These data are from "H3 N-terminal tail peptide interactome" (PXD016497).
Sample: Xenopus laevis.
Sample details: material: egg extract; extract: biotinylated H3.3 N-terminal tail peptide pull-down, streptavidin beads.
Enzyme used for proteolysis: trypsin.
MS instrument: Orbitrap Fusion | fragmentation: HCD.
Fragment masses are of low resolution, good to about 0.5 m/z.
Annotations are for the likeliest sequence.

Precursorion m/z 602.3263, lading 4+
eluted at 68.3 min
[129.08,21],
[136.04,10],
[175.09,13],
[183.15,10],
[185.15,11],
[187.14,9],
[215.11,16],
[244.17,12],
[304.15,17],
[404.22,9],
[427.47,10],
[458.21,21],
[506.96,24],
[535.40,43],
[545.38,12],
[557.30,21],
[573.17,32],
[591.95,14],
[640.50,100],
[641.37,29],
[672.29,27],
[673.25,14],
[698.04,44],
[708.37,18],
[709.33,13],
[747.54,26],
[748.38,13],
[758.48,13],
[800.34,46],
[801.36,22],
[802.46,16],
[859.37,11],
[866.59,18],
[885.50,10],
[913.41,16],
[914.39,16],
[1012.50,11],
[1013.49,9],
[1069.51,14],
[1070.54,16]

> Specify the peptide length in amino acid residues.
Length: 22 residues.

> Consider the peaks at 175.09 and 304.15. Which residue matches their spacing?
They sit 129.06 apart, and that matches glutamate (E) (residue mass 129.04).

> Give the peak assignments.
y12 2+: 640.50
b7: 800.34
y13 2+ or b13 2+: 698.04
y10 2+: 535.40
b6: 672.29
y14 2+: 747.54
b9 2+ or y9 2+: 506.96
b7 13C: 801.36
b5: 557.30
a1: 129.08
b4: 458.21
y2: 304.15
b8: 913.41
y11 2+: 591.95
y10: 1069.51
b6 13C: 673.25
y1: 175.09
y9 or b9: 1012.50
y12 3+: 427.47
a8: 885.50

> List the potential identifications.
RMGLVDQLVDPLGPGLKSPEER - 99%

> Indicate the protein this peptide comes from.
Trifunctional enzyme subunit alpha, mitochondrial (XELAEV_18028315mg, A0A974CZF0), residues 211 to 232; number of other genes with the same peptide: 3.

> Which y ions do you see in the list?
y1, y2, y10, y11, y12 and y14.

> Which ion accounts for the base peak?
The peak at m/z 640.50 is assigned to y12 2+, which represents the last 12 residues (PLGPGLKSPEER), charge 2+.